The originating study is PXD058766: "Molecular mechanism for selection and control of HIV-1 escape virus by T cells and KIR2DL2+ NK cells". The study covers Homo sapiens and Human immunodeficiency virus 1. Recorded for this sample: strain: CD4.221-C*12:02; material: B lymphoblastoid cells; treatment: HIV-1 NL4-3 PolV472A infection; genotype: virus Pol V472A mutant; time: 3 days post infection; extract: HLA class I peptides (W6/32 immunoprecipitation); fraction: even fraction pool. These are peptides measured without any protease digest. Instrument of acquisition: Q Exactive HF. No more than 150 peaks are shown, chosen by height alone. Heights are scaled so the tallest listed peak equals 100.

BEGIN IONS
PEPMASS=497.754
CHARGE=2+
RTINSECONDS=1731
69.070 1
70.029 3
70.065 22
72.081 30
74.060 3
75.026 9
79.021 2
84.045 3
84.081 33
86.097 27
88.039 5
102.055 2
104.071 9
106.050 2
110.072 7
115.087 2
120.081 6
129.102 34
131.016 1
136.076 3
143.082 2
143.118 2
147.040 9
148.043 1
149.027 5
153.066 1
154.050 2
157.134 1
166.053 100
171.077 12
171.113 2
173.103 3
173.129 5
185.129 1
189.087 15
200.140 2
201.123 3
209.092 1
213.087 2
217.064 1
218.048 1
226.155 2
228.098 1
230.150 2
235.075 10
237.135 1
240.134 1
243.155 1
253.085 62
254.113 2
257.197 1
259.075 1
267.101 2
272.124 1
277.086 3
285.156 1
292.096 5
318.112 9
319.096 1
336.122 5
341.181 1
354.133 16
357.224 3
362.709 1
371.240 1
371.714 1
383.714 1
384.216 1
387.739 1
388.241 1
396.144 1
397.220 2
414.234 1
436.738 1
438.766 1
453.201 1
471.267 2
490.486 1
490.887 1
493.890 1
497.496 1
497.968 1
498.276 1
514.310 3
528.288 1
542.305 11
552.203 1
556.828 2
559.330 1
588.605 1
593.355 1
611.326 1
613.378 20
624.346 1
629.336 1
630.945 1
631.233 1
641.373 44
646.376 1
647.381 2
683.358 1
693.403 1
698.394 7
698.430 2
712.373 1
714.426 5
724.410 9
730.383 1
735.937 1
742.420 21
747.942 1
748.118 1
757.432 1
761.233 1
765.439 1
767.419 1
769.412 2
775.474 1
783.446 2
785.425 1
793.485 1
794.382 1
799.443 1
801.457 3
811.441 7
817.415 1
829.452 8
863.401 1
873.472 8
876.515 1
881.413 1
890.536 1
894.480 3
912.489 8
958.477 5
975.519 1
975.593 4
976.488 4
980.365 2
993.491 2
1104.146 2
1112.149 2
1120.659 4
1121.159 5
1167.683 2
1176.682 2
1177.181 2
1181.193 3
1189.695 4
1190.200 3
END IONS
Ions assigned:
m/z 166.053: y1
m/z 253.085: y2
m/z 354.133: y3
m/z 453.201: y4
m/z 794.382: y7
m/z 881.413: y8
m/z 201.123: b2
m/z 357.224: b3
m/z 471.267: b4
m/z 542.305: b5
m/z 641.373: b6
m/z 742.420: b7
m/z 371.714: b7(2+)
m/z 829.452: b8
m/z 102.055: y1-CH4SO
m/z 148.043: y1-H2O
m/z 189.087: y2-CH4SO
m/z 235.075: y2-H2O
m/z 336.122: y3-H2O
m/z 730.383: y7-CH4SO
m/z 817.415: y8-CH4SO
m/z 863.401: y8-H2O
m/z 624.346: b6-NH3
m/z 724.410: b7-H2O
m/z 362.709: b7-H2O(2+)
m/z 811.441: b8-H2O
m/z 173.129: a2
m/z 514.310: a5
m/z 613.378: a6
m/z 714.426: a7
m/z 801.457: a8
m/z 143.118: internal AV-CO
m/z 171.113: internal AV
m/z 285.156: internal NAV
m/z 72.081: immonium V
m/z 74.060: immonium T
m/z 86.097: immonium L/I
Best match: ISRNAVTSM[Oxidation]
How sure: very high
Molecular formula: C39H71N13O15S; Share of listed intensity explained: 56%; Bond coverage: 8 of 8; Source protein: Hyccin (HYCC1, Q9BYI3); Position in protein: 312-320; Taxon: Homo sapiens